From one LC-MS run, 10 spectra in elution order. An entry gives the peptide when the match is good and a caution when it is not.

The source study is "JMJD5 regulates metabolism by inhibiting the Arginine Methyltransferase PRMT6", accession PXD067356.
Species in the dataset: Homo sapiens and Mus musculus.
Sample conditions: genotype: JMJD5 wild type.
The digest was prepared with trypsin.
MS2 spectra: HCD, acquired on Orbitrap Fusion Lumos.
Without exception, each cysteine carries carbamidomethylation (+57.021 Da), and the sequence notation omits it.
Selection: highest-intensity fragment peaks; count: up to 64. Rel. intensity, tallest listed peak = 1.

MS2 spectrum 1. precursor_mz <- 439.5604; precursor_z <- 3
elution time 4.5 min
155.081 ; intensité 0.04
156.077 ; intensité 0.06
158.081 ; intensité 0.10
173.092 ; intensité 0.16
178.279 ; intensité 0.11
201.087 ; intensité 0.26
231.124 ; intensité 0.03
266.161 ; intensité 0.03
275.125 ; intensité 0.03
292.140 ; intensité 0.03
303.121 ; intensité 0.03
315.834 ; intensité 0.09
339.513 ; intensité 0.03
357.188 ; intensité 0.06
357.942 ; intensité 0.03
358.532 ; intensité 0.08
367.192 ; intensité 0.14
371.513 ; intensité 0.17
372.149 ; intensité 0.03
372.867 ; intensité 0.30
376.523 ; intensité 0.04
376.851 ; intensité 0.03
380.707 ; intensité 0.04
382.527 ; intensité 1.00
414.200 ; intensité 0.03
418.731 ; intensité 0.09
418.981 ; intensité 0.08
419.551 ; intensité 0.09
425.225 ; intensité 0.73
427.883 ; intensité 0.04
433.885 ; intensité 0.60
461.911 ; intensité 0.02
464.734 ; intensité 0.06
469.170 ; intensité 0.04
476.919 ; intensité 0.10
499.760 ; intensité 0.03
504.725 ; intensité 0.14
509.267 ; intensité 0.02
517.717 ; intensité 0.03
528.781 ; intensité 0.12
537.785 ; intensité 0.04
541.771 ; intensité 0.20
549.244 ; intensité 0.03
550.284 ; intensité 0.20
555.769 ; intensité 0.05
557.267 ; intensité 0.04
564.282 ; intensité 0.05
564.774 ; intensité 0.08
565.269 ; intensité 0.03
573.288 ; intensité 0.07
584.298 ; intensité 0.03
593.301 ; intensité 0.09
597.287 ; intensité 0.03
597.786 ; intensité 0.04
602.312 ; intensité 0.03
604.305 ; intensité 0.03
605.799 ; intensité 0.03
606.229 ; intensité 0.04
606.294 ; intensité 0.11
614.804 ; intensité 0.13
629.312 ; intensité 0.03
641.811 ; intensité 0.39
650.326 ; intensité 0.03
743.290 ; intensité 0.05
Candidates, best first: no peptide assigned

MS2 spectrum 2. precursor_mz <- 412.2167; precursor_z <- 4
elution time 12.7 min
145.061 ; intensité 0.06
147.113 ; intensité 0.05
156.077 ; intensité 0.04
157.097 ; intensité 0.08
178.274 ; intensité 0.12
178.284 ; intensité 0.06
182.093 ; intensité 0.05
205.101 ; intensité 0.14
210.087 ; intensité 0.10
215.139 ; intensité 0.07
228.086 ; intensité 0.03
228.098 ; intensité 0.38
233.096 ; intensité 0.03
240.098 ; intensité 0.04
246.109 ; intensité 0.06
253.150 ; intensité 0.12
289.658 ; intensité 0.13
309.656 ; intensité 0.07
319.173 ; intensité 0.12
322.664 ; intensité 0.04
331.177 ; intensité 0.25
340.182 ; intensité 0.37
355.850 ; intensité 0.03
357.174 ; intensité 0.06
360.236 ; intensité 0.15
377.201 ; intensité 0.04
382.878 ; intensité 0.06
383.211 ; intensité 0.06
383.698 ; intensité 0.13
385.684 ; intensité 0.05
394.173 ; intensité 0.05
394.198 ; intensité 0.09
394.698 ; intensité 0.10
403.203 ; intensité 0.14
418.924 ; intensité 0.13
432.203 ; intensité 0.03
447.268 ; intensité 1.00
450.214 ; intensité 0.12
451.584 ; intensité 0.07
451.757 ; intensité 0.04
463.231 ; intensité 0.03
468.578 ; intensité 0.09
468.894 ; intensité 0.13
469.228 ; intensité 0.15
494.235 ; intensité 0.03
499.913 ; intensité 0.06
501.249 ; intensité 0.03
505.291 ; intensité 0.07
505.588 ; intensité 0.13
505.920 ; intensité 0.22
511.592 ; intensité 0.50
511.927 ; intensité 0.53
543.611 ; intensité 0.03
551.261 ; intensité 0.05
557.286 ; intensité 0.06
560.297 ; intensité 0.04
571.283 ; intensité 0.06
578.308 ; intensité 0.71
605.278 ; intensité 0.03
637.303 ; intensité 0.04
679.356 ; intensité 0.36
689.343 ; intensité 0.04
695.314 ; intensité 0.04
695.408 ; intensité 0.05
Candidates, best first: none found

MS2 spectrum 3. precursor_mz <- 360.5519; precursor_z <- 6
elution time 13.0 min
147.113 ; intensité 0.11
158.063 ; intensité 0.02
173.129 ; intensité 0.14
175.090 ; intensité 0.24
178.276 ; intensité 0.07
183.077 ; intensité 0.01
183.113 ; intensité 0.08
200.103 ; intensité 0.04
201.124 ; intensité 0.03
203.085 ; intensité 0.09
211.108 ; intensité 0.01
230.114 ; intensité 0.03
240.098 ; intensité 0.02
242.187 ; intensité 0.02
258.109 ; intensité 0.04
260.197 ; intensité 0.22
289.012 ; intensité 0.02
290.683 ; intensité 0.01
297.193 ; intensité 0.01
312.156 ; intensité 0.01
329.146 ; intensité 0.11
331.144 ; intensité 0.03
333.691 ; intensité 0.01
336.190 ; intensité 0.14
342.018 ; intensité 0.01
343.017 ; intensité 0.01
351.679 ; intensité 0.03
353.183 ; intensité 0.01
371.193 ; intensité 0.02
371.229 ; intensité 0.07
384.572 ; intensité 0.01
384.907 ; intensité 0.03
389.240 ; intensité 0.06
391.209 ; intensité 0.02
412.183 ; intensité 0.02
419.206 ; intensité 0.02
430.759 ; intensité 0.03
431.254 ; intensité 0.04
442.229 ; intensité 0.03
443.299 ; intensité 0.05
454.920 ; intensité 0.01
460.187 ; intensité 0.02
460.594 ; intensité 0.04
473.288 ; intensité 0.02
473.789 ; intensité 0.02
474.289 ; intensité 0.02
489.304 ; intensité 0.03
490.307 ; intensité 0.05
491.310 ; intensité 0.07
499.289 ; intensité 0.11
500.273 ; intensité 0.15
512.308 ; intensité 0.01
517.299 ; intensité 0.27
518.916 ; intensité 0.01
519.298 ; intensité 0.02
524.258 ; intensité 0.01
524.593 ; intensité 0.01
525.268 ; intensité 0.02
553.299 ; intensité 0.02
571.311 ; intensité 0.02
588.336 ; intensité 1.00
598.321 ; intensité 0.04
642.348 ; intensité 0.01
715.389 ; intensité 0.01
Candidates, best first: unidentified

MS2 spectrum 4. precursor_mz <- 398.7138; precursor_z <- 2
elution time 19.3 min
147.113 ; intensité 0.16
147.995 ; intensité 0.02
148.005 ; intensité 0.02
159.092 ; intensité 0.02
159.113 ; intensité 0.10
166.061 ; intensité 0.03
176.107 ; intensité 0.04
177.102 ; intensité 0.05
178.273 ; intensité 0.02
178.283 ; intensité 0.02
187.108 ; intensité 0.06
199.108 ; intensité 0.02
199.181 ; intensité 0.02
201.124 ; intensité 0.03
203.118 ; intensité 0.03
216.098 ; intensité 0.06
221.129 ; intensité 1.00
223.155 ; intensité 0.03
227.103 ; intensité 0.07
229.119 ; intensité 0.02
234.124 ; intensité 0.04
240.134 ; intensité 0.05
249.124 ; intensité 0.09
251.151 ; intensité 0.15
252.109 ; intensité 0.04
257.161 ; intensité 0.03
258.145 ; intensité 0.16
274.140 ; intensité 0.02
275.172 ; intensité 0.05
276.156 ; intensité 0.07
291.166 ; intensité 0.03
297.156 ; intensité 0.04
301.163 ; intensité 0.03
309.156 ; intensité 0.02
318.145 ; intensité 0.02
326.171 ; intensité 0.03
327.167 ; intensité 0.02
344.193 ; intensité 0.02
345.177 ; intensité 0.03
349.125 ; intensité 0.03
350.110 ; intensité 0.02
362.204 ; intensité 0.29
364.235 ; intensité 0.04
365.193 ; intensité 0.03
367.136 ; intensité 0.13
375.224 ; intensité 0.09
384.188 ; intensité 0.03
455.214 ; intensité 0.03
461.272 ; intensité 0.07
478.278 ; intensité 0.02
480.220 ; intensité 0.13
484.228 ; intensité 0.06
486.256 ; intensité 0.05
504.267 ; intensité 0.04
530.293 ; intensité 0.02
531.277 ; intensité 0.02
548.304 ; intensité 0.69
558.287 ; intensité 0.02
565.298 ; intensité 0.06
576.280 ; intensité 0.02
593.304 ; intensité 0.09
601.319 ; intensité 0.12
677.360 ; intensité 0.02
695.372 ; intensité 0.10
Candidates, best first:
#1 TFSVSQK, probability 0.95
Assigned peaks:
147.113 ; intensité 0.16 <y1+>
147.995 ; intensité 0.02 <?>
148.005 ; intensité 0.02 <?>
159.092 ; intensité 0.02 <?>
159.113 ; intensité 0.10 <SV-CO internal>
166.061 ; intensité 0.03 <?>
176.107 ; intensité 0.04 <?>
177.102 ; intensité 0.05 <?>
178.273 ; intensité 0.02 <?>
178.283 ; intensité 0.02 <?>
187.108 ; intensité 0.06 <SV internal>
199.108 ; intensité 0.02 <?>
199.181 ; intensité 0.02 <?>
201.124 ; intensité 0.03 <?>
203.118 ; intensité 0.03 <?>
216.098 ; intensité 0.06 <SQ internal>
221.129 ; intensité 1.00 <a2+>
223.155 ; intensité 0.03 <?>
227.103 ; intensité 0.07 <?>
229.119 ; intensité 0.02 <?>
234.124 ; intensité 0.04 <?>
240.134 ; intensité 0.05 <?>
249.124 ; intensité 0.09 <b2+>
251.151 ; intensité 0.15 <?>
252.109 ; intensité 0.04 <?>
257.161 ; intensité 0.03 <y2-H2O+>
258.145 ; intensité 0.16 <y2-NH3+>
274.140 ; intensité 0.02 <SVS internal>
275.172 ; intensité 0.05 <y2+>
276.156 ; intensité 0.07 <?>
291.166 ; intensité 0.03 <?>
297.156 ; intensité 0.04 <?>
301.163 ; intensité 0.03 <?>
309.156 ; intensité 0.02 <?>
318.145 ; intensité 0.02 <b3-H2O+>
326.171 ; intensité 0.03 <?>
327.167 ; intensité 0.02 <?>
344.193 ; intensité 0.02 <y3-H2O+>
345.177 ; intensité 0.03 <y3-NH3+>
349.125 ; intensité 0.03 <?>
350.110 ; intensité 0.02 <?>
362.204 ; intensité 0.29 <y3+>
364.235 ; intensité 0.04 <?>
365.193 ; intensité 0.03 <?>
367.136 ; intensité 0.13 <?>
375.224 ; intensité 0.09 <?>
384.188 ; intensité 0.03 <?>
455.214 ; intensité 0.03 <?>
461.272 ; intensité 0.07 <y4+>
478.278 ; intensité 0.02 <?>
480.220 ; intensité 0.13 <?>
484.228 ; intensité 0.06 <?>
486.256 ; intensité 0.05 <?>
504.267 ; intensité 0.04 <?>
530.293 ; intensité 0.02 <y5-H2O+>
531.277 ; intensité 0.02 <y5-NH3+>
548.304 ; intensité 0.69 <y5+>
558.287 ; intensité 0.02 <?>
565.298 ; intensité 0.06 <?>
576.280 ; intensité 0.02 <?>
593.304 ; intensité 0.09 <?>
601.319 ; intensité 0.12 <?>
677.360 ; intensité 0.02 <y6-H2O+>
695.372 ; intensité 0.10 <y6+>

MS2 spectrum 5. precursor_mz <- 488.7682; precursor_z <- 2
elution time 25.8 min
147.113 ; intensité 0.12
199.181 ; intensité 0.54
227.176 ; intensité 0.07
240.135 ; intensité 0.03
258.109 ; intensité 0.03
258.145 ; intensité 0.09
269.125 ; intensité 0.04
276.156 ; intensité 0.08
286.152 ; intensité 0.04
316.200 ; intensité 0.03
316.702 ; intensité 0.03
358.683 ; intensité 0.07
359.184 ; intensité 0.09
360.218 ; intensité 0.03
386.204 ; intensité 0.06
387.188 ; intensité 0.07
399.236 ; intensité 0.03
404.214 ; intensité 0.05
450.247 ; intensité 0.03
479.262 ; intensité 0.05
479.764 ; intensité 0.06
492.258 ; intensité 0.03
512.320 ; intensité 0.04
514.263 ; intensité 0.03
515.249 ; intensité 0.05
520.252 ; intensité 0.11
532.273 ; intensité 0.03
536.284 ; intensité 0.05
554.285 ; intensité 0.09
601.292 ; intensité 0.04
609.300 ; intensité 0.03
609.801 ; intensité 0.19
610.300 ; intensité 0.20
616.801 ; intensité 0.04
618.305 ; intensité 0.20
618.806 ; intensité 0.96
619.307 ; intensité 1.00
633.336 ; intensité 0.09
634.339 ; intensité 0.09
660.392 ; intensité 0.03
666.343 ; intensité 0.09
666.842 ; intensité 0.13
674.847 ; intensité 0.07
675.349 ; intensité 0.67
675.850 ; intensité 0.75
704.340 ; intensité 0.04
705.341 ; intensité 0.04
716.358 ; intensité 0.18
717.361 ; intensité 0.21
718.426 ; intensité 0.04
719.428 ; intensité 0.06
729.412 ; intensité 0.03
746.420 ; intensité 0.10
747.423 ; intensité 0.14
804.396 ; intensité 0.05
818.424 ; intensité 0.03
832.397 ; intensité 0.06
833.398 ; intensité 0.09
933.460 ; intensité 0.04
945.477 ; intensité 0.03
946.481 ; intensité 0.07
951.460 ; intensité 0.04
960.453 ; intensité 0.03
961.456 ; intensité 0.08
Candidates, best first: no peptide assigned
Seems to contain ions of: LIERFSPSQQEK (3+, m/z 487.93): y1+ 147.113 | b2+ 227.176 | y2+ 276.156 | y3+ 404.214 | b4+ 512.320 | y4+ 532.273 | y5+ 619.307 | y6+ 716.358 | b6+ 746.420

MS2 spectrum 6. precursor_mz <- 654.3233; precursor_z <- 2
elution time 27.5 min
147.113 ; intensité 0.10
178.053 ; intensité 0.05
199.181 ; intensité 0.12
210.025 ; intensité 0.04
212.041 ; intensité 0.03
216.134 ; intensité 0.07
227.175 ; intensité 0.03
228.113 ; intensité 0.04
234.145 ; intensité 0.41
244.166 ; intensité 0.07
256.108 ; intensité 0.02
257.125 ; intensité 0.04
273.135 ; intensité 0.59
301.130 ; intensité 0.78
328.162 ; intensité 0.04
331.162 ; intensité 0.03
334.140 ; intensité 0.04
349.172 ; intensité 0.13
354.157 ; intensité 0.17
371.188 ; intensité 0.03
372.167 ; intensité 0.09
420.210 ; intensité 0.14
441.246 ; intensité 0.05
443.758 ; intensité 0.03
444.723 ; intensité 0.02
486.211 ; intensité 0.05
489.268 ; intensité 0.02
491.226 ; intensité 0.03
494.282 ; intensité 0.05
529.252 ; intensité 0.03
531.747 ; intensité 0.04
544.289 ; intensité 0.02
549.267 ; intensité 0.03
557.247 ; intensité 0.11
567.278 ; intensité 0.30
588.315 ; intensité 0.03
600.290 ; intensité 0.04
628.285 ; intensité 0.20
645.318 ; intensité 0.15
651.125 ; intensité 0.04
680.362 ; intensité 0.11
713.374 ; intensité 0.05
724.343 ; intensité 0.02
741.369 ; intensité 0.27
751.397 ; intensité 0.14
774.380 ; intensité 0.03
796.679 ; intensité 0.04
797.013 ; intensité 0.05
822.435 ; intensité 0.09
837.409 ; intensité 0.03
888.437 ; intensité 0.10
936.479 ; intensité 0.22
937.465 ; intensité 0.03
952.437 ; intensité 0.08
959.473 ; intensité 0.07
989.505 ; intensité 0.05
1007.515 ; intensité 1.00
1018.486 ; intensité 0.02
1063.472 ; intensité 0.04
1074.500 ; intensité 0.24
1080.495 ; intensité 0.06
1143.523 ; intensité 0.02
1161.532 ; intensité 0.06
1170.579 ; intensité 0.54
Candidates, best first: no reliable match

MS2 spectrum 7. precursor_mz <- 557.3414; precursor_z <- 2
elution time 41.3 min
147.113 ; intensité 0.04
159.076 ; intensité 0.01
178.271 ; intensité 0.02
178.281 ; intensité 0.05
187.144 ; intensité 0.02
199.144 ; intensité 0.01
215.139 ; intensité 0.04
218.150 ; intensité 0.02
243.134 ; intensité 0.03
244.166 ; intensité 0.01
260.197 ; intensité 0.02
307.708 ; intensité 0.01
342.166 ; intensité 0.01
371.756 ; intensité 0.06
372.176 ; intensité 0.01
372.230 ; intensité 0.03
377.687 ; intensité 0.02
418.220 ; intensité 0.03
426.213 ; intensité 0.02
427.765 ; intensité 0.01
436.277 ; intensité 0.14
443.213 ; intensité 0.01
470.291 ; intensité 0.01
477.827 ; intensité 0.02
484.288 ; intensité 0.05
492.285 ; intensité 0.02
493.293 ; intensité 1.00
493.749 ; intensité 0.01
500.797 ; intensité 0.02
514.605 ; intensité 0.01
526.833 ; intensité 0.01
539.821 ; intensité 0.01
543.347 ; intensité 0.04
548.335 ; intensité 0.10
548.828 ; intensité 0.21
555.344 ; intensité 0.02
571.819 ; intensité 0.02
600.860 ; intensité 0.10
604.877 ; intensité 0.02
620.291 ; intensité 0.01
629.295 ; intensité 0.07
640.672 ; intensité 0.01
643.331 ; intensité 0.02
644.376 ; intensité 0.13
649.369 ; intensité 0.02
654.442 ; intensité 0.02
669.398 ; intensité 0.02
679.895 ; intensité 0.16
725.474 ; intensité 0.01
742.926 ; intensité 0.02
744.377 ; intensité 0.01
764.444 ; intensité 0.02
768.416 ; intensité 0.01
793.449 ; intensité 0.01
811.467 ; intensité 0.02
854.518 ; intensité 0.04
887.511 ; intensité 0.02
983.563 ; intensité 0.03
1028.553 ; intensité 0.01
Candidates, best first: none found

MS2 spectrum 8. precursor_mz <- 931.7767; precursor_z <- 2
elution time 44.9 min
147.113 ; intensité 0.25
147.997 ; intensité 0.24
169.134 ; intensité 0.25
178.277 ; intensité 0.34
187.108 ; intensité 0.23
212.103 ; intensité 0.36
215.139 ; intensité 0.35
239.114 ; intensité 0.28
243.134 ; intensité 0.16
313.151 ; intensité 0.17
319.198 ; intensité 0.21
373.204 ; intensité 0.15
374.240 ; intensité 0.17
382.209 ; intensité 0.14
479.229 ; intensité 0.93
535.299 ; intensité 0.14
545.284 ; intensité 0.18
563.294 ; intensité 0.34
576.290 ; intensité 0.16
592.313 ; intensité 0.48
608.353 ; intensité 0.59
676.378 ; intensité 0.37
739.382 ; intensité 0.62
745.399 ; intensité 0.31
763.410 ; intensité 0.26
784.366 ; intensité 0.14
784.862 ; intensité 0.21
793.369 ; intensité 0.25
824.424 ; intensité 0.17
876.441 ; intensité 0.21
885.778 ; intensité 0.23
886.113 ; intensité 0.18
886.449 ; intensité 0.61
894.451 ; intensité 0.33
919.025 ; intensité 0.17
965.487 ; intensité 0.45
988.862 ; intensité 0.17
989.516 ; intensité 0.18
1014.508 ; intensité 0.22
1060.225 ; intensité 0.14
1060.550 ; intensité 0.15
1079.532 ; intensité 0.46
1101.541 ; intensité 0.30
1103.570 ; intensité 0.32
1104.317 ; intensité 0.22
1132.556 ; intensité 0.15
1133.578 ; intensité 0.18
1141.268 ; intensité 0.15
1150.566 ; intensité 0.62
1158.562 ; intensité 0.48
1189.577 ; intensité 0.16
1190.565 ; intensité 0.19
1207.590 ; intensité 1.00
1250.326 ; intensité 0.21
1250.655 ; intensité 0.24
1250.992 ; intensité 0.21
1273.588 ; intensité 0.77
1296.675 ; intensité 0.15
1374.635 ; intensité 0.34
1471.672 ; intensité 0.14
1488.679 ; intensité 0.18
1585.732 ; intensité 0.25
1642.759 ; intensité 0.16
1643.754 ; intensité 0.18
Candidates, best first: no reliable match

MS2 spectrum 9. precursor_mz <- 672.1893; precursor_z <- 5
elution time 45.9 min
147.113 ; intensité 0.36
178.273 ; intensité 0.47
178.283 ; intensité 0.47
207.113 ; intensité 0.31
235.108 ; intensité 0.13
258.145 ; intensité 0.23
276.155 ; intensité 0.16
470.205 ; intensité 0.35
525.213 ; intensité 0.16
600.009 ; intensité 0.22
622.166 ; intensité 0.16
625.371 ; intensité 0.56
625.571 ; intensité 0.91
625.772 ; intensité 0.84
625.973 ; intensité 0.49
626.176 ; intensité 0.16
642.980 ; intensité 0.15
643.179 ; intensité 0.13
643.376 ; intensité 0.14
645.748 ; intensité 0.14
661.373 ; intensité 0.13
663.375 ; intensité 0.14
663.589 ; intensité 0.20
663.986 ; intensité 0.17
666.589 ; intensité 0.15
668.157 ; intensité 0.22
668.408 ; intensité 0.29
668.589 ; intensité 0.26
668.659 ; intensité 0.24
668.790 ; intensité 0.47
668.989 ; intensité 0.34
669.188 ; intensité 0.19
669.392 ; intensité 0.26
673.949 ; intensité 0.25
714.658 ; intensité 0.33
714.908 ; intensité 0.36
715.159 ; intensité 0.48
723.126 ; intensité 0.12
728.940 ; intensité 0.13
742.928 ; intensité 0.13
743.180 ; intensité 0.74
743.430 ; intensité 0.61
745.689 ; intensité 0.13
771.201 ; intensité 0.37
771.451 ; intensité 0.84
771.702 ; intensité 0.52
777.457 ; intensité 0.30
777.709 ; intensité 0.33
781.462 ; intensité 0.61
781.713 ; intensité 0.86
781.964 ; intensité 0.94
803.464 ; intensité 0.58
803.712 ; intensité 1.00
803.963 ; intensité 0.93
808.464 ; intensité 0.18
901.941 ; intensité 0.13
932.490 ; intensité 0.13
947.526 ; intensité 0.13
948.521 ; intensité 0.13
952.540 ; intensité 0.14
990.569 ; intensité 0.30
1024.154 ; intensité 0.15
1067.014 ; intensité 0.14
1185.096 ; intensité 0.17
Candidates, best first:
#1 FSPLQDVLRRTVQTRPAPRLPPTVEIIEK, probability 0.60
Assigned peaks:
147.113 ; intensité 0.36 <y1+>
178.273 ; intensité 0.47 <?>
178.283 ; intensité 0.47 <?>
207.113 ; intensité 0.31 <a2+>
235.108 ; intensité 0.13 <b2+>
258.145 ; intensité 0.23 <y2-H2O+>
276.155 ; intensité 0.16 <y2+>
470.205 ; intensité 0.35 <?>
525.213 ; intensité 0.16 <?>
600.009 ; intensité 0.22 <b15+++>
622.166 ; intensité 0.16 <?>
625.371 ; intensité 0.56 <y27^5>
625.571 ; intensité 0.91 <y27^5 13C>
625.772 ; intensité 0.84 <y27^5 13C2>
625.973 ; intensité 0.49 <y27^5 13C3>
626.176 ; intensité 0.16 <?>
642.980 ; intensité 0.15 <?>
643.179 ; intensité 0.13 <?>
643.376 ; intensité 0.14 <?>
645.748 ; intensité 0.14 <?>
661.373 ; intensité 0.13 <?>
663.375 ; intensité 0.14 <?>
663.589 ; intensité 0.20 <?>
663.986 ; intensité 0.17 <?>
666.589 ; intensité 0.15 <?>
668.157 ; intensité 0.22 <?>
668.408 ; intensité 0.29 <?>
668.589 ; intensité 0.26 <prec-H2O^5>
668.659 ; intensité 0.24 <?>
668.790 ; intensité 0.47 <prec-NH3^5>
668.989 ; intensité 0.34 <prec-NH3^5 13C>
669.188 ; intensité 0.19 <prec-NH3^5 13C2>
669.392 ; intensité 0.26 <prec-NH3^5 13C3>
673.949 ; intensité 0.25 <?>
714.658 ; intensité 0.33 <?>
714.908 ; intensité 0.36 <?>
715.159 ; intensité 0.48 <?>
723.126 ; intensité 0.12 <?>
728.940 ; intensité 0.13 <?>
742.928 ; intensité 0.13 <?>
743.180 ; intensité 0.74 <?>
743.430 ; intensité 0.61 <?>
745.689 ; intensité 0.13 <?>
771.201 ; intensité 0.37 <?>
771.451 ; intensité 0.84 <y14-H2O++>
771.702 ; intensité 0.52 <?>
777.457 ; intensité 0.30 <?>
777.709 ; intensité 0.33 <?>
781.462 ; intensité 0.61 <?>
781.713 ; intensité 0.86 <?>
781.964 ; intensité 0.94 <?>
803.464 ; intensité 0.58 <?>
803.712 ; intensité 1.00 <?>
803.963 ; intensité 0.93 <?>
808.464 ; intensité 0.18 <?>
901.941 ; intensité 0.13 <?>
932.490 ; intensité 0.13 <?>
947.526 ; intensité 0.13 <?>
948.521 ; intensité 0.13 <?>
952.540 ; intensité 0.14 <b25+++>
990.569 ; intensité 0.30 <?>
1024.154 ; intensité 0.15 <?>
1067.014 ; intensité 0.14 <?>
1185.096 ; intensité 0.17 <?>

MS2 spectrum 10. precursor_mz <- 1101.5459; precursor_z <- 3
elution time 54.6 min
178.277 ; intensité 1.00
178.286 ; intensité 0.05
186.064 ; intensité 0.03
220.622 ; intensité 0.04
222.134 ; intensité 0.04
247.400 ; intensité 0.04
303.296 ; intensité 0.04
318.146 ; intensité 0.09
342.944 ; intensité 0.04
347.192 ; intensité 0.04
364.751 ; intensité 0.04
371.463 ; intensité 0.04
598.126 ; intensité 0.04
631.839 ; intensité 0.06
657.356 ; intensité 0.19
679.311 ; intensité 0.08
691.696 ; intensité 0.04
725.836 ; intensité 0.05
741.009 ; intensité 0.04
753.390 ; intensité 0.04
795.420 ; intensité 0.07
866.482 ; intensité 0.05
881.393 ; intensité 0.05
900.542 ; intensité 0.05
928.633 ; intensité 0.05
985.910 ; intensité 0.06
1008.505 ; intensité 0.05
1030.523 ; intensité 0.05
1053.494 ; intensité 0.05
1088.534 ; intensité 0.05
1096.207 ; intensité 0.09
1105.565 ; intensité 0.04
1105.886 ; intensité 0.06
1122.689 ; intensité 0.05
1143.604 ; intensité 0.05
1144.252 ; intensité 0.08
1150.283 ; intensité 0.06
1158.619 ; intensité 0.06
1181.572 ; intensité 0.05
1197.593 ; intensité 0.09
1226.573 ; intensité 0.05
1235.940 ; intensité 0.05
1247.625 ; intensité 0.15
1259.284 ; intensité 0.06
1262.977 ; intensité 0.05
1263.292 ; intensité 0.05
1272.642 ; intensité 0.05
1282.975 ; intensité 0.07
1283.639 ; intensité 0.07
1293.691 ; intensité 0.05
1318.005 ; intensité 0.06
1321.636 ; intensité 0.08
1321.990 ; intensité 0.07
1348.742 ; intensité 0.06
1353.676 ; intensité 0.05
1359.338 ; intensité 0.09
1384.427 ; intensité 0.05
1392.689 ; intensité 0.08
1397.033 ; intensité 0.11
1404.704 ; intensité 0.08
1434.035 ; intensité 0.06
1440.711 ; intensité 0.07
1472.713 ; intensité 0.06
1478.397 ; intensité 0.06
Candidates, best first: no reliable match